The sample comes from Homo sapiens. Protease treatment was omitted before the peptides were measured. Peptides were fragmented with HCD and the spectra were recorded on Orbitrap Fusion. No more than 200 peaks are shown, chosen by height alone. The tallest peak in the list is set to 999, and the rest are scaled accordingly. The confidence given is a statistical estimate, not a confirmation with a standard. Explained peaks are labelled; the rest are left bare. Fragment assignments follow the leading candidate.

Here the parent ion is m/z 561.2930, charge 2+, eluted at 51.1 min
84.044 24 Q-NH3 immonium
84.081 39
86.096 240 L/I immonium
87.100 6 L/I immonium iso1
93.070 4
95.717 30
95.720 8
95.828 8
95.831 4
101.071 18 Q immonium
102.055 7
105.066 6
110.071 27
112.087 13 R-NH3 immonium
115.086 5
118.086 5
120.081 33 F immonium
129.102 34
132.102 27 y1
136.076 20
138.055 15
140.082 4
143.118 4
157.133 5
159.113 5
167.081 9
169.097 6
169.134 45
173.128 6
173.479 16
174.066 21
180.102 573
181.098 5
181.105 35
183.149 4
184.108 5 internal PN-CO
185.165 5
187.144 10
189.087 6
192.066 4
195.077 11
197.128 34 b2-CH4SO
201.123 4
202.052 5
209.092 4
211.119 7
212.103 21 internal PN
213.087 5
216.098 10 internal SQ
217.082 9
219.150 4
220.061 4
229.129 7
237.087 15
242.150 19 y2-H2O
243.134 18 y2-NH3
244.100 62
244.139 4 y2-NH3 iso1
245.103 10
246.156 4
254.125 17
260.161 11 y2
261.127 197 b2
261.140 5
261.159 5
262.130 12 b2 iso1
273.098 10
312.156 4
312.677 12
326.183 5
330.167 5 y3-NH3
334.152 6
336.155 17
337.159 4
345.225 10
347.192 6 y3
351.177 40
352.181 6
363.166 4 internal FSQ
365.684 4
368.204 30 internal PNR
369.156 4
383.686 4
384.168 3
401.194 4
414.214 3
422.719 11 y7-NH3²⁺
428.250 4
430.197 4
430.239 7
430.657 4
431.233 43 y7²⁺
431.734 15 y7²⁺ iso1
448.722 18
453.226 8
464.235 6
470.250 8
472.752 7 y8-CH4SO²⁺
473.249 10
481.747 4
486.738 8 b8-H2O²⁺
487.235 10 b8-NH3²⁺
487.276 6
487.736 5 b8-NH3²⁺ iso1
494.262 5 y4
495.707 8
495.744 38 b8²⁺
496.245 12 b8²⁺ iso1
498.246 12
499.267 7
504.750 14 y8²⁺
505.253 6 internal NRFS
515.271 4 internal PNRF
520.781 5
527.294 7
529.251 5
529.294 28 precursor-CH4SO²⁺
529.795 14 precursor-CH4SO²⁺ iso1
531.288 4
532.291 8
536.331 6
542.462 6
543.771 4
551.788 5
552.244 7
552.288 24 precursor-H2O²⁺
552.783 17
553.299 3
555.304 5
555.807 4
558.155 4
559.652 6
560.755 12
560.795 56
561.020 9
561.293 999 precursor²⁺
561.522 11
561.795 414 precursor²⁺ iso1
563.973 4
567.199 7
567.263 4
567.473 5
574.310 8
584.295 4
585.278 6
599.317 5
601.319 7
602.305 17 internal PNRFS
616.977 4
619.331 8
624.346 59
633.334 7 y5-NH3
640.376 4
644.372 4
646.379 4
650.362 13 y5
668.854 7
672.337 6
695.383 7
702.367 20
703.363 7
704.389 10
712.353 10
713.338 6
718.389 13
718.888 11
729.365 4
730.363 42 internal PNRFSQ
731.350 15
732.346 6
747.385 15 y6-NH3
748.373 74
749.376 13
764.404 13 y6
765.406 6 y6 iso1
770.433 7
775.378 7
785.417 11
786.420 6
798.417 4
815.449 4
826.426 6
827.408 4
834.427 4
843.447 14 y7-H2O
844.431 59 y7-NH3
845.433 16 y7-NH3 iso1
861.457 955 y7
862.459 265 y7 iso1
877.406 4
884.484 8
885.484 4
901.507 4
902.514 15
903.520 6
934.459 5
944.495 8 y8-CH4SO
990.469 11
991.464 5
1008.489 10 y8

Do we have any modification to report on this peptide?
Yes. What should be reported: oxidation on M2.

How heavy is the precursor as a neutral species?
Mass (neutral) 1120.571 Da, computed as (m/z − 1.00728) × 2.

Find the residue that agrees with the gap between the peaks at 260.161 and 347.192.
The residue mass of serine (S) is 87.032, which matches the gap of 87.031.

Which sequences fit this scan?
LM[Oxidation]PNRFSQL
Est. probability: 99%